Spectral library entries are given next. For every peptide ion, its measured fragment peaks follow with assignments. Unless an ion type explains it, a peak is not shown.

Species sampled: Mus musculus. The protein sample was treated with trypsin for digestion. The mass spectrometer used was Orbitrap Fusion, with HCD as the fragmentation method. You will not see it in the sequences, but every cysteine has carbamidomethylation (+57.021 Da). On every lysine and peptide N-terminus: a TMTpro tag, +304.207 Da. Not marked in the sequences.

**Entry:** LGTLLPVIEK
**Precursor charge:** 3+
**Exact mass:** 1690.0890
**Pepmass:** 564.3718
m/z,Rel. Int. [%],Ion
169.134,53,int. PV-28
197.129,28,int. PV
305.216,17,tag ion
310.215,11,int. LPV
418.301,29,b1
451.322,98,y1
475.322,23,b2
576.371,61,b3
580.364,79,y2
689.455,100,b4
693.449,66,y3
802.539,75,b5
889.575,13,y5
How sure: secure, 99%